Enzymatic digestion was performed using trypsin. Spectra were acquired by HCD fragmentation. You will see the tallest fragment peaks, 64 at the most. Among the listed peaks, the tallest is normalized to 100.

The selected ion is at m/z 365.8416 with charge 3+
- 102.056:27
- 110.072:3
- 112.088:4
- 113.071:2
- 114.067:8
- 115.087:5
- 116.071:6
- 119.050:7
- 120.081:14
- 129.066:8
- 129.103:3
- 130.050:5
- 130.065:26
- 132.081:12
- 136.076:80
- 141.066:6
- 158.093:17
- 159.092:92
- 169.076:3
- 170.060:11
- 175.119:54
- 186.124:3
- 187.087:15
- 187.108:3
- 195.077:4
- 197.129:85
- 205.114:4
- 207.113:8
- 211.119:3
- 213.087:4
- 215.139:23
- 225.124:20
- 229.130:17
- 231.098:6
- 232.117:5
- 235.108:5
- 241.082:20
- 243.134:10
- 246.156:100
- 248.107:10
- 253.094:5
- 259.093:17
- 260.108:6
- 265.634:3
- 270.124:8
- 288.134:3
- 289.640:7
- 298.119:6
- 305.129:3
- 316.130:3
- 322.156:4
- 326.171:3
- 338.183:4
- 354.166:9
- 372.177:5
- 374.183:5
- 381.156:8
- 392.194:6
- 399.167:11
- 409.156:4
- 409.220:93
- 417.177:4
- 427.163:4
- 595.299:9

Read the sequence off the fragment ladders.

Precursor record: m/z 365.8416 | charge 3+ | neutral mass 1094.503 Da.

y ladder, starting at 19.018 for water plus a proton, read from the C-terminus:
y1 175.119: +156.101 = R
y2 246.156: +71.037 = A
y3 409.220: +163.064 = Y
y4 595.299: +186.079 = W
Step from the last y ion to MH+: 500.21 = a gap, left open

The b ladder begins at 1.007 (a proton) and is read from the N-terminus:
b2 243.134: +242.127 = a gap that could be E + L/I, or K + N
b3 372.177: +129.043 = E

From b 372.177, y 595.299 and the neutral mass: 129.04 = E

Partial sequence: [gap 242.127]EEWYAR.

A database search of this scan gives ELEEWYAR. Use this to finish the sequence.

- EL: calculated 242.127, observed 242.127
Total: 1094.503 Da calculated, 1094.503 Da from the precursor.

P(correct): 99%
Matched peaks: 246.156 y2; 409.220 y3; 159.092 immonium W; 136.076 immonium Y; 175.119 y1; 102.056 a1; 215.139 a2; 241.082 int(EE-H2O); 225.124 b2-H2O; 158.093 y1-NH3; 259.093 int(EE); 229.130 y2-NH3; 243.134 b2; 354.166 b3-H2O; 595.299 y4; 207.113 int(YA-CO); 289.640 y4-NH3++; 392.194 y3-NH3; 298.119 int(EW-H2O); 231.098 int(EE-CO); 372.177 b3; 235.108 int(YA); 205.114 y3++; 112.088 immonium R-NH3; 288.134 int(EW-CO); 316.130 int(EW)